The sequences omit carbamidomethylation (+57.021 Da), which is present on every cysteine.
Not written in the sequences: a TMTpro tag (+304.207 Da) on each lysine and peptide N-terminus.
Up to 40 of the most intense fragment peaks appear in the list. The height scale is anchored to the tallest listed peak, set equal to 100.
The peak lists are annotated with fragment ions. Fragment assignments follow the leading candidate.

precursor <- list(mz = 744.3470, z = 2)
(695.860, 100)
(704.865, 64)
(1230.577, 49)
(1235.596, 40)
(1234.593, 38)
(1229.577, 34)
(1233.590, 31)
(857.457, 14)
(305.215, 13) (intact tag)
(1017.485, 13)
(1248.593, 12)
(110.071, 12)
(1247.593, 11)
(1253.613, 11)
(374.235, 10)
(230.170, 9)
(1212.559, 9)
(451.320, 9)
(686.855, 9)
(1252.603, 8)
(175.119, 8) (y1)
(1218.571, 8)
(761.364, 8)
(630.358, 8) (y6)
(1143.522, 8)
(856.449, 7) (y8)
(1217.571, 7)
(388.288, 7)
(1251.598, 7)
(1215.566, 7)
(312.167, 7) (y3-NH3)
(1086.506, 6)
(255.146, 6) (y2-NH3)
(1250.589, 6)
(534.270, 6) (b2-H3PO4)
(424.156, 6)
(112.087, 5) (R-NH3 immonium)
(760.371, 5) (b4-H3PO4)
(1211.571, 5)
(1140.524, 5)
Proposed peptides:
1) S(ph)CPELTSGPR, probable
Modified residues: phosphorylation on S1; Calculated mass: 1486.6812 Da; Explained intensity: 10%; Bonds covered: 3 of 9; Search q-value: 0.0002; Organism: Homo sapiens; Measured neutral mass: 1486.679 Da

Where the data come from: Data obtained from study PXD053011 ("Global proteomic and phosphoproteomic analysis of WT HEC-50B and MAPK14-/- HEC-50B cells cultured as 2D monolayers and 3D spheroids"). The specimen is from Homo sapiens. Experimental condition: strain: HEC-50B; material: cells; time: 12 days culture; extract: phosphopeptides (Fe-NTA enrichment); mixed conditions: wild type and MAPK14 knockout, 2D monolayer and 3D spheroid; fraction: 4. The protein sample was treated with trypsin for digestion. How were the spectra acquired? On Orbitrap Exploris 480, using HCD.